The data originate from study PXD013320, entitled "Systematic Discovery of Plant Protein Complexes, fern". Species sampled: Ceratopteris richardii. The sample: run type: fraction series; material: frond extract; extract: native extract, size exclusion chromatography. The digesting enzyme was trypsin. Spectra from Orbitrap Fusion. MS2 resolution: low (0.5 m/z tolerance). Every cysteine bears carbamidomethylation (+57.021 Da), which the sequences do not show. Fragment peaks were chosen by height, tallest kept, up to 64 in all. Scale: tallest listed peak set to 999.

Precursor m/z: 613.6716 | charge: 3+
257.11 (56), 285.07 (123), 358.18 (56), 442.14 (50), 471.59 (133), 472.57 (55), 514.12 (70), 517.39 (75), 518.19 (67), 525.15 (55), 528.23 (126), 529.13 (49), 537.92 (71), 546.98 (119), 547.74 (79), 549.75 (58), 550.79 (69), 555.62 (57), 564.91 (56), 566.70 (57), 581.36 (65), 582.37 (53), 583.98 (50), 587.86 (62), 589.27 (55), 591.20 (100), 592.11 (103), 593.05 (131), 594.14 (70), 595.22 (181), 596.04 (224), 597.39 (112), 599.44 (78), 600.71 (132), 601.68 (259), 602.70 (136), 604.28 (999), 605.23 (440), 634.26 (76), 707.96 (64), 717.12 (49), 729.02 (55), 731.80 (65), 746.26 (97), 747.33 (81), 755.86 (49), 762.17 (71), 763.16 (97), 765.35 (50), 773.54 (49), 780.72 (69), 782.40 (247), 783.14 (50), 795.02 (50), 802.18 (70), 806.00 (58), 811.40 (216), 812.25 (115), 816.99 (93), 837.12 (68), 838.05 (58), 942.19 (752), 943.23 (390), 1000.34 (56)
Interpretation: FKDEIIPIHTNVVDAK
Probability correct: 85%
Alternatives: nothing close
Modifications: none; Molecular formula: C84H135N21O25; Monoisotopic mass: 1837.9938 Da; Precursor mass error: -0.4 ppm; Share of listed intensity explained: 20%; Backbone bonds with an ion: 3 of 15; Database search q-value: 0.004; Protein match: acetyl-CoA C-acyltransferase (KP509_02G094100, A0A8T2VFQ9); Species: Ceratopteris richardii; Precursor neutral mass: 1837.993 Da
Interpreted peaks: 604.28: y11++, 782.40: y14++, 811.40: b14++, 746.26: y7 or b6